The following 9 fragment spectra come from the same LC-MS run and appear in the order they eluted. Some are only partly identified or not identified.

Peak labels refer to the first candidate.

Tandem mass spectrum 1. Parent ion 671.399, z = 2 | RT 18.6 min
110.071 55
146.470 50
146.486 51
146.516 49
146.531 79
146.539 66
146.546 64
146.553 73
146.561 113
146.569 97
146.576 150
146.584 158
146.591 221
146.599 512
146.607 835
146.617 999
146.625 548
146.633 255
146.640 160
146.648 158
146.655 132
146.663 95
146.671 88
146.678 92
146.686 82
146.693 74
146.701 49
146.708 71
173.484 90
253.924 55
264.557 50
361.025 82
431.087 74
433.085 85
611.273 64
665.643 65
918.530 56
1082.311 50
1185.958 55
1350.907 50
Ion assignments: -
Peptide: no peptide assigned

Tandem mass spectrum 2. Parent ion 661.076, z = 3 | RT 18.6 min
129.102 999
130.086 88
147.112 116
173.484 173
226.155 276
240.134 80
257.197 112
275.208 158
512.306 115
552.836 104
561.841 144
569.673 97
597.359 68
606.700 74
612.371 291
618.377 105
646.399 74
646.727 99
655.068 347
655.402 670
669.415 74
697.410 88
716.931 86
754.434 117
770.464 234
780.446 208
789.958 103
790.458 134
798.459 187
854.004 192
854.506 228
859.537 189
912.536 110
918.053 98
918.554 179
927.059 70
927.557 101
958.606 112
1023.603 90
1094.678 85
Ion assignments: 147.112 (y1 +K), 275.208 (y2 +K), 859.537 (y7), 958.606 (y8 +V), 697.410 (b7), 798.459 (b8 +T), 1023.603 (b10 +PK), 512.306 (b10^2+), 561.841 (b11^2+ +V), 597.359 (b12^2+ +A), 789.958 (b15^2+ +KQE), 854.004 (b16^2+ +K), 918.053 (b17^2+ +K), 129.102 (y1-18), 130.086 (y1-17), 257.197 (y2-18), 918.554 (y16-17^2+), 240.134 (b3-17), 780.446 (b8-18), 552.836 (b11-18^2+), 669.415 (a7), 770.464 (a8), 655.068 (precursor-18^3+), 655.402 (precursor-17^3+), 226.155 (int(PK)), 790.458 (b15^2+ 13C), 854.506 (b16^2+ 13C)
Peptide: AGKVRGQTPKVAKQEKKK
Confidence: 99%
Bonds covered: 8 of 17
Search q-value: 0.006
Organism: Homo sapiens

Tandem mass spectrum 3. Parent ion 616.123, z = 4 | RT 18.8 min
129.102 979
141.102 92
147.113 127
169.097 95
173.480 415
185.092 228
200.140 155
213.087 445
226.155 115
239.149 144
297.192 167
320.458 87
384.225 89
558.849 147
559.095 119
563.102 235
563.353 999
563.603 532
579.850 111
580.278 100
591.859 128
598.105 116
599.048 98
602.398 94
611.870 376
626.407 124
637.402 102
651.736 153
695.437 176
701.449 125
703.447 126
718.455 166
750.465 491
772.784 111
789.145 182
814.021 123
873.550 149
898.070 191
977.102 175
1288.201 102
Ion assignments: 147.113 (y1 +K), 602.398 (y5), 703.447 (y6 +T), 873.550 (y8 +AV), 637.402 (y12^2+), 701.449 (y13^2+ +K), 814.021 (y15^2+ +PK), 898.070 (y17^2+ +PA), 599.048 (y17^3+), 977.102 (y19^2+ +SA), 651.736 (y19^3+), 750.465 (y22^3+ +PAK), 563.102 (y22^4+), 591.859 (y23^4+ +D), 213.087 (b2 +PD), 129.102 (y1-18), 185.092 (a2), 297.192 (int(PAK)), 384.225 (int(PAKS))
Peptide: PDPAKSAPAPKKGSKKAVTKAQKK
Confidence: 90%
Bonds covered: 11 of 23
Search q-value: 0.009

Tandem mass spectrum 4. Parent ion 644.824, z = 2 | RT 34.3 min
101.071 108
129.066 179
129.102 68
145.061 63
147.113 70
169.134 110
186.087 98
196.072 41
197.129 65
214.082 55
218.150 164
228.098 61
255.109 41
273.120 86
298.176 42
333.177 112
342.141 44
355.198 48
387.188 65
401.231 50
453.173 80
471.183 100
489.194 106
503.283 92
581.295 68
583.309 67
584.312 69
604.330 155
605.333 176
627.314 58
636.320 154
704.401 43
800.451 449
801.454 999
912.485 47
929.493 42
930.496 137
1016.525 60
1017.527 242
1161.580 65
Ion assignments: -
Peptide: none found

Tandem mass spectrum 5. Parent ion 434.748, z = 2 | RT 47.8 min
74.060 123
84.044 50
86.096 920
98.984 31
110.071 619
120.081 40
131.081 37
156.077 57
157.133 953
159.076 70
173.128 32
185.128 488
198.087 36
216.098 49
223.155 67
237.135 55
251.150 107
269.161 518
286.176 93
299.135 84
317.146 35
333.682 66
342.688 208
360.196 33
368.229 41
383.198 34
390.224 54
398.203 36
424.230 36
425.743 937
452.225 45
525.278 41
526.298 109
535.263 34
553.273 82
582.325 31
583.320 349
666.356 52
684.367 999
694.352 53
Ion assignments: 269.161 (y2 +HL), 368.229 (y3 +V), 526.298 (y5 +GT), 583.320 (y6 +G), 684.367 (y7 +T), 342.688 (y7^2+), 185.128 (b2 +AL), 286.176 (b3 +T), 251.150 (y2-18), 666.356 (y7-18), 333.682 (y7-18^2+), 390.224 (y8-18^2+), 582.325 (b7-18), 360.196 (b8-18^2+), 157.133 (a2), 425.743 (precursor-18^2+), 131.081 (int(TG-28)), 159.076 (int(TG)), 198.087 (int(TGG-18)), 216.098 (int(TGG)), 237.135 (int(VH)), 317.146 (int(TGGT)), 74.060 (imm T), 86.096 (imm L/I), 110.071 (imm H)
Peptide: ALTGGTVHL
Confidence: 95%
Bonds covered: 5 of 8
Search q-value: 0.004
Organism: Homo sapiens

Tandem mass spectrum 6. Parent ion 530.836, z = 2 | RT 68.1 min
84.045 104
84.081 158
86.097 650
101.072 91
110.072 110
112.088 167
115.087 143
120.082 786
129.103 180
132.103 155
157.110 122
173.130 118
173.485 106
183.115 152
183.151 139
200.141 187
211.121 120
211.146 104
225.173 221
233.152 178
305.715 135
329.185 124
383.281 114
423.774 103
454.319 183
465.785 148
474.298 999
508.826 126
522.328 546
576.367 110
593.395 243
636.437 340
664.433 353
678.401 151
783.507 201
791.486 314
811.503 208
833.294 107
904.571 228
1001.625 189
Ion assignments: 132.103 (y1 +L), 233.152 (y2 +T), 678.401 (y6), 791.486 (y7 +L), 904.571 (y8 +L), 383.281 (b3 +RLL), 454.319 (b4 +A), 305.715 (b5^2+ +R), 593.395 (b5-17), 664.433 (b6-17), 811.503 (b7-17), 522.328 (precursor-17^2+), 86.097 (imm L/I), 112.088 (imm R-17), 120.082 (imm F)
Peptide: RLLARAFTL
Confidence: 99%
Bonds covered: 7 of 8
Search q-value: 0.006
Organism: Homo sapiens

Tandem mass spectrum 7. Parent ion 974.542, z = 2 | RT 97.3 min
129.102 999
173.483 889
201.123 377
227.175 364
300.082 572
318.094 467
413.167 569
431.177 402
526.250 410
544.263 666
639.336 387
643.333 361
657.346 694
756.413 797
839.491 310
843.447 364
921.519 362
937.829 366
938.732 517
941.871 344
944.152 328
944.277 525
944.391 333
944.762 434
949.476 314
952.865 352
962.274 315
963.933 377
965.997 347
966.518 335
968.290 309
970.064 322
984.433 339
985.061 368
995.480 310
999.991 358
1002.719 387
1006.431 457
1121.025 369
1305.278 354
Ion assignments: -
Peptide: not identified

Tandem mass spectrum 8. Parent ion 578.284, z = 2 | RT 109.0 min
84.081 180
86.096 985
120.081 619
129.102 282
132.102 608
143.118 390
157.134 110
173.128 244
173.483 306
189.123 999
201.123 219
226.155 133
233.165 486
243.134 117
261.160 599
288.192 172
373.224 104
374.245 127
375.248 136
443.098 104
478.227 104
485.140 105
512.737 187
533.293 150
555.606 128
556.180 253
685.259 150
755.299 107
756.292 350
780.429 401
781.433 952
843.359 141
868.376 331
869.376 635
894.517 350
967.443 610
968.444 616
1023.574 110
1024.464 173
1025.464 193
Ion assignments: -
Peptide: unknown

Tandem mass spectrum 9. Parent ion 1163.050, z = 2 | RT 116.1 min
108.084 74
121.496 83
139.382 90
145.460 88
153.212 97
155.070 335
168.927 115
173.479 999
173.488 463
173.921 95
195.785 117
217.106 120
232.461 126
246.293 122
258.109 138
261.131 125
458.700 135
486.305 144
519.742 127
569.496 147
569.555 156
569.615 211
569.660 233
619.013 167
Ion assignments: -
Peptide: no reliable match

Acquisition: The specimen is from Homo sapiens. Experimental condition: run type: fraction series; strain: SK-N-MC expressing HLA-A*02:01; material: cells; health: Ewing sarcoma; treatment: interferon gamma; dose: 100 IU/mL; time: 24 h; extract: HLA class I peptides (bb7.2 immunoprecipitation); fraction: 7. Note that the peptides were measured with no protease digestion. The instrument was Orbitrap Fusion, and the fragmentation method was HCD.